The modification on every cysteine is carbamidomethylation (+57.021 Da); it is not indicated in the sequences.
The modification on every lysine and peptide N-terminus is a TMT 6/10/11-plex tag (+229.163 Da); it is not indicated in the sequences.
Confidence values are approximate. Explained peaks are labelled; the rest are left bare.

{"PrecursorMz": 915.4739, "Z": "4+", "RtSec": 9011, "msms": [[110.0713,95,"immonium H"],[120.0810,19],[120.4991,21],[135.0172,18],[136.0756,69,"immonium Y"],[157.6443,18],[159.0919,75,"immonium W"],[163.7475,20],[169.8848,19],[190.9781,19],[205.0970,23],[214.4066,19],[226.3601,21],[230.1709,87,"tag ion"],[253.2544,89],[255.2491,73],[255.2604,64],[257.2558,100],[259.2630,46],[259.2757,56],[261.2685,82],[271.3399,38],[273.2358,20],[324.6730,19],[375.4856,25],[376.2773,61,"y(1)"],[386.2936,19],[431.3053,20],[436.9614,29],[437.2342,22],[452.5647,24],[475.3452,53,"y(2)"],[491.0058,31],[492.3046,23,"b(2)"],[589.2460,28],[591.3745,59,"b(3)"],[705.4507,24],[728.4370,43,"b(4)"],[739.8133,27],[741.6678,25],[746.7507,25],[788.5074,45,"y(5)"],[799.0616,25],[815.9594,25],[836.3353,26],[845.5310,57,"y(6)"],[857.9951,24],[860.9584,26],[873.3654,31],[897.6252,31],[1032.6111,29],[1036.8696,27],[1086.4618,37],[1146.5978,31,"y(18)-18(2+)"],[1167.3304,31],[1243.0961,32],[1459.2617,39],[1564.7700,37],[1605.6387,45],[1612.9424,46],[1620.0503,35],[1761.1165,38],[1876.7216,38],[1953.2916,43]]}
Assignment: YVVHYYSAHNSLTTDYELQNWGAELVK
Confidence: 90%
Lower-ranked matches: none found
PTMs: only the fixed ones
Molecular formula: C163[13C]8H250N38[15N]2O49
Error: +4.2 ppm
Matched intensity: 29%
Bonds covered: 7 of 26
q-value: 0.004
Protein: Arachidonate 5-lipoxygenase (MGAL_10B037563, A0A8B6EVT8)
Location: 474-500
Order not fixed by the main ion series: Y1-V2, Y5-W21, A23-L25

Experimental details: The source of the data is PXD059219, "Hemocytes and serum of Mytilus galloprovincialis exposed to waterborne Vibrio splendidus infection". Species of origin: Mytilus galloprovincialis. The sample: run type: fraction series; material: hemocytes; tmt mix: 5 control and 5 Vibrio splendidus infected pools; fraction: high pH fraction 6. Digested with trypsin. Measured on LTQ Orbitrap Elite.